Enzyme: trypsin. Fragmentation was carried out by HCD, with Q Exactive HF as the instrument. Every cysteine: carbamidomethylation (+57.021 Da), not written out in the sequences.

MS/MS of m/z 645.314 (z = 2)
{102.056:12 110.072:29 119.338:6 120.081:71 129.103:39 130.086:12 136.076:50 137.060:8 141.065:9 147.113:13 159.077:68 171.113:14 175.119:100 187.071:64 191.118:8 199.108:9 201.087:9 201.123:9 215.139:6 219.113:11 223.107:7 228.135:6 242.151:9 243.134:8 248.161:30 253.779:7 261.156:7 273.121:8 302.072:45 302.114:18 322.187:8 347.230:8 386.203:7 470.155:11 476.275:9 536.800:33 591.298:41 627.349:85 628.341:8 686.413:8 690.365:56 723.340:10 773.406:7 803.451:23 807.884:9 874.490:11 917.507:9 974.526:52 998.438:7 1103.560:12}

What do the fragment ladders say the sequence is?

The 2+ precursor ion, m/z 645.314, has neutral mass 1288.613 Da.

Reading from the C-terminal end, the y series starts at water plus a proton (19.018):
y1 147.113: +128.095 = K
y2 248.161: +101.048 = T
y3 347.230: +99.069 = V
y4 476.275: +129.045 = E
y5 591.298: +115.023 = D
y6 690.365: +99.067 = V
y7 803.451: +113.086 = L/I
y9 974.526: +171.075 = maybe G + N; order not shown
y10 1103.560: +129.034 = E
Subtracting the last y ion from MH+: 186.06 = maybe W, or A + D, or E + G; order not shown

Result: {186.06}E{171.075}LVDEVTK, incomplete where a mass is shown. Any L could be I.

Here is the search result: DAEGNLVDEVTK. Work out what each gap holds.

186.06 = DA (calculated 186.064)
171.075 = GN (calculated 171.064)
The whole peptide comes to 1288.615 Da, against 1288.613 measured.

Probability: 99%
Matched peaks: 102.056 = imm. E; 129.103 = y1-H2O; 130.086 = y1-NH3; 147.113 = y1; 159.077 = a2; 187.071 = b2; 248.161 = y2; 347.230 = y3; 470.155 = b5-NH3; 476.275 = y4; 591.298 = y5; 690.365 = y6; 803.451 = y7; 974.526 = y9; 1103.560 = y10